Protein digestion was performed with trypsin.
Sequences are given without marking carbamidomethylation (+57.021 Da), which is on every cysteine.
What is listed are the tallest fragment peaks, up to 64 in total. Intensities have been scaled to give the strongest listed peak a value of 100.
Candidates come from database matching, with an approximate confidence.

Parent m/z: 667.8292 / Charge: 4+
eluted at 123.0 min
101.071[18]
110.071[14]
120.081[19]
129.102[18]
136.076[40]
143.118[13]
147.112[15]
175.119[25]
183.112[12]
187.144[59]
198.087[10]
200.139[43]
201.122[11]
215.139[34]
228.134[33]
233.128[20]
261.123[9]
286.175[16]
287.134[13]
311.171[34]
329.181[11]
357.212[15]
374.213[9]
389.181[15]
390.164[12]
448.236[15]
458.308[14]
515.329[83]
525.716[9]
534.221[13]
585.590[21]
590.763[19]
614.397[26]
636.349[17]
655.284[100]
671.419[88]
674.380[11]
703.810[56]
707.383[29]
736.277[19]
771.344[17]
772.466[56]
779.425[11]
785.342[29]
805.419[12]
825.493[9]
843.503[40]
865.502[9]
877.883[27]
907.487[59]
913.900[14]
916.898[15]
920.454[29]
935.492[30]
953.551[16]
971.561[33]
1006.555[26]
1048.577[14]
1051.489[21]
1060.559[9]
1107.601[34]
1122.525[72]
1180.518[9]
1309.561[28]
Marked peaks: 175.119 y1+; 458.308 y4+; 515.329 y5+; 614.397 y6+; 671.419 y7+; 772.466 y8+; 843.503 y9+; 971.561 y11+; 736.277 b6+; 534.221 b9++; 1180.518 b10+; 590.763 b10++; 1309.561 b11+; 655.284 b11++; 703.810 b12++; 785.342 b13++; 877.883 b15++; 585.590 b15+++; 825.493 y9-H2O+; 953.551 y11-H2O+; 228.134 GGI internal; 233.128 PY-CO internal; 261.123 PY internal; 329.181 ATGV internal; 389.181 PYQ internal; 390.164 EPY internal; 101.071 immonium Q; 110.071 immonium H; 120.081 immonium F; 136.076 immonium Y
Assignment: MESHNHPSFIEPYQGAATGVGGILR
Probability: 0.99
Alternative assignments: nothing close
Formula: C117H178N34O36S
Calculated monoisotopic mass: 2667.2864 Da
Mass error: +0.5 ppm
Backbone bonds with an ion: 15 of 24
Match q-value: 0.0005
Measured neutral mass: 2667.288 Da
Residues the ladder does not order: M1-H6, P7-F9, G22-L24